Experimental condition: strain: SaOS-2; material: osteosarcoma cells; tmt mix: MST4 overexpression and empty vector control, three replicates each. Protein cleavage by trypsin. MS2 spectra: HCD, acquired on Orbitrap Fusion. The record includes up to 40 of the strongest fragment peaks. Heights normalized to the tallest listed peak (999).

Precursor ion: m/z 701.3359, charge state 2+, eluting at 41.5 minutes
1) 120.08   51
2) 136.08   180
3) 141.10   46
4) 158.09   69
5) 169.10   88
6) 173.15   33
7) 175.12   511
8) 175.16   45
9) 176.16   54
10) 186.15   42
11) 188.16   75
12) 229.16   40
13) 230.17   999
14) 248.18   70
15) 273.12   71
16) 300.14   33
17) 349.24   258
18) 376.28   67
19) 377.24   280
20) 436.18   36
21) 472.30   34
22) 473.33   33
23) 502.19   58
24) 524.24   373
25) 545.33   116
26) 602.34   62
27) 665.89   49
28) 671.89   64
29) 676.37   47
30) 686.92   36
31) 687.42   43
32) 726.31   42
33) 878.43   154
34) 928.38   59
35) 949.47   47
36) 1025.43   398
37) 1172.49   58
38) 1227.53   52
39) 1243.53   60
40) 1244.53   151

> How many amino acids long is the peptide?
A total of 10 residues.

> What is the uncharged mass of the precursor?
It is 1400.657 Da, since (m/z − 1.00728) × 2 gives that value.

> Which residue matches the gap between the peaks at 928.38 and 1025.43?
The residue matching the gap of 97.05 is proline (P), residue mass 97.05.

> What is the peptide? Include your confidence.
(+229.16)-FPAMSDAYDR
Est. probability: 99%

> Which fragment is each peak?
immonium F 120.08, immonium Y 136.08, PA-CO internal 141.10, y1-NH3 158.09, PA internal 169.10, y1 175.12, whole tag 230.17, y2-NH3 273.12, PAM internal 300.14, a1 349.24, b1 377.24, y3-NH3 436.18, PAMSD internal 502.19, y4 524.24, b3 545.33, b4 676.37, y6 726.31, b6 878.43, y8 928.38, b7 949.47, y9 1025.43

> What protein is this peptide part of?
Purine nucleoside phosphorylase (PNP, P00491), residues 159 to 168.